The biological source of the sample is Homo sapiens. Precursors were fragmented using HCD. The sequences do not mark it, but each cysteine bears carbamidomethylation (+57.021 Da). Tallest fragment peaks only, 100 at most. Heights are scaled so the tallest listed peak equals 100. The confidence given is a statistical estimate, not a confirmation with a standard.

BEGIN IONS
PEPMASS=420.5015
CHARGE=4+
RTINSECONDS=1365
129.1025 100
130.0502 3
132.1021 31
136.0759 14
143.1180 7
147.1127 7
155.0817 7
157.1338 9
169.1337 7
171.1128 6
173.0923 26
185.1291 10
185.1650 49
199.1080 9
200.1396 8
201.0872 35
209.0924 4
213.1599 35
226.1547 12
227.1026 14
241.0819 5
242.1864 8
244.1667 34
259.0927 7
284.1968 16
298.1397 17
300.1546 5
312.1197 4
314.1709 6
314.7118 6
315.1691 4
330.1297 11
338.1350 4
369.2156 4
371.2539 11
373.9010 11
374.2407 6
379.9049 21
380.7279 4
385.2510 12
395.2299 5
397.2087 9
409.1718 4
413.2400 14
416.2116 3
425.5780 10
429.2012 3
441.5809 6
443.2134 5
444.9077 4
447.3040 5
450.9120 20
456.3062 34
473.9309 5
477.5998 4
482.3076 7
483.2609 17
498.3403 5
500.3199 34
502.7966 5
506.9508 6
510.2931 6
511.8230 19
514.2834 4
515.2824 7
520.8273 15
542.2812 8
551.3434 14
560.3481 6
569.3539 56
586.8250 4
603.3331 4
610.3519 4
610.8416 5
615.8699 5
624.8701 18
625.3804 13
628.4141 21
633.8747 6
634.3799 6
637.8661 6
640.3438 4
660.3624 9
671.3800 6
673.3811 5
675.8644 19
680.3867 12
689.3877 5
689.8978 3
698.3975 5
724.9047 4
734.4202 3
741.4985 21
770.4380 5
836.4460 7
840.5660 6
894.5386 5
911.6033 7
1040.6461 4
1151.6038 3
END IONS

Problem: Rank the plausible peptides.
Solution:
* VLAEEPEAVLKGAKPK [high, 99%]

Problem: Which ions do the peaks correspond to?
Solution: y1 +K (147.1127); y2 +P (244.1667); y5 +GAK (500.3199); y6 +K (628.4141); y6++ (314.7118); y7 +L (741.4985); y7++ (371.2539); y8 +V (840.5660); y9 +A (911.6033); y9++ (456.3062); y10 +E (1040.6461); y10++ (520.8273); y11++ +P (569.3539); y11+++ (379.9049); y12++ +E (633.8747); y13++ +E (698.3975); b2 +VL (213.1599); b3 +A (284.1968); b4 +E (413.2400); b5 +E (542.2812); y1-H2O (129.1025); y2-H2O (226.1547); y10-H2O++ (511.8230); y11-H2O++ (560.3481); y12-H2O++ (624.8701); y13-H2O++ (689.3877); y14-H2O++ (724.9047); b4-H2O (395.2299); a2 (185.1650); internal AV-CO (143.1180); internal LA-CO (157.1338); internal AV (171.1128); internal AE-CO (173.0923); internal LA (185.1291); internal EP-CO (199.1080); internal AK (200.1396); internal AE (201.0872); internal EP-H2O (209.0924); internal EP (227.1026); internal EE-H2O (241.0819); internal LK (242.1864); internal EE (259.0927); internal PEA (298.1397); internal EAV (300.1546); internal AEE-H2O (312.1197); internal LAE (314.1709); internal AEE (330.1297); internal PEAV (397.2087); internal LAEE (443.2134); internal PEAVL (510.2931); y12++ 13C (634.3799)

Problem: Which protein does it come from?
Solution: Fatty acid synthase (FASN, P49327), residues 1856 to 1871.